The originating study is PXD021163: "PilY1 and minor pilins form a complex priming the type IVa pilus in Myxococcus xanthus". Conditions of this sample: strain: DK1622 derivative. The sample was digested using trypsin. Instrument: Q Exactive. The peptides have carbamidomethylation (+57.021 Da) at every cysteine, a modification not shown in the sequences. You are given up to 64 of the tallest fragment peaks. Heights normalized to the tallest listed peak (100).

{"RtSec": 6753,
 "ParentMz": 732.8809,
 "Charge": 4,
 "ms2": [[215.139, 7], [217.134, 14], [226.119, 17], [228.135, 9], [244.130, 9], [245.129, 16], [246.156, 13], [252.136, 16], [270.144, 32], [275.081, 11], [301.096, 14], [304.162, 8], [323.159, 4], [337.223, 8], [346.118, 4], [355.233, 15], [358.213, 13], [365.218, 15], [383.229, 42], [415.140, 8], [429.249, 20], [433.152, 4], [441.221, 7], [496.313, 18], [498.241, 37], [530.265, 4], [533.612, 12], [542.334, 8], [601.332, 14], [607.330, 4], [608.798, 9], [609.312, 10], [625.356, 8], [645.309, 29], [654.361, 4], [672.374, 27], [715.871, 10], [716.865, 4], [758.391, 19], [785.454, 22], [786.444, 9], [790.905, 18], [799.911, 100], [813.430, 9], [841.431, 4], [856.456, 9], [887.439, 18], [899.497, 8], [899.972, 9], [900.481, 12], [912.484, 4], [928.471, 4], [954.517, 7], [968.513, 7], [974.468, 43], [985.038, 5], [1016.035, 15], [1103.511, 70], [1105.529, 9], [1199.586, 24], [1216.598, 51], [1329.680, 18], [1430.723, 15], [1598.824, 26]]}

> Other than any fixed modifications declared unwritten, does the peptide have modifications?
Nope.

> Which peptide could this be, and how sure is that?
DKPFIAINCASIPATLIESELFGHER, probability 99%

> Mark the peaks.
| m/z | ion |
|---|---|
| 799.91 | y14++ |
| 1103.51 | y9 |
| 1216.60 | y10 |
| 974.47 | y8 |
| 383.23 | IPAT internal |
| 498.24 | y4 |
| 270.14 | PAT internal |
| 645.31 | y5 |
| 672.37 | b6 |
| 1598.82 | y14 |
| 1199.59 | b11-H2O |
| 785.45 | b7 |
| 429.25 | PFIA internal |
| 758.39 | y6 |
| 496.31 | PATLI internal |
| 1329.68 | y11 |
| 790.91 | y14-H2O++ |
| 887.44 | y7 |
| 226.12 | b2-H2O |
| 252.14 | PAT-H2O internal |
| 245.13 | PF internal |
| 1430.72 | y12 |
| 217.13 | PF-CO internal |
| 601.33 | b5 |
| 358.21 | PFI internal |
| 900.48 | y16++ 13C |
| 533.61 | y14+++ |
| 275.08 | NC internal |
| 715.87 | y12++ |
| 609.31 | b11++ |
| 608.80 | y10++ |
| 228.14 | IN internal |
| 899.97 | y16++ |
| 856.46 | y15++ |
| 244.13 | b2 |
| 542.33 | PFIAI internal |
| 899.50 | b8 |
| 625.36 | PATLIE internal |
| 304.16 | y2 |
| 441.22 | y3 |
| 215.14 | TL internal |
| 530.27 | b9++ |
| 323.16 | y5++ |
| 654.36 | b6-H2O |
| 433.15 | NCAS internal |
| 346.12 | NCA internal |

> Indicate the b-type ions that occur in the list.
b2, b5, b6, b7, b8, b9 and b11.

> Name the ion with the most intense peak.
Identity of m/z 799.911: y14++ - the last 14 residues (PATLIESELFGHER), charge 2+.

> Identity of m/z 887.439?
The ion y7 gives the peak at m/z 887.439; it corresponds to the last 7 residues (ELFGHER), charge 1+.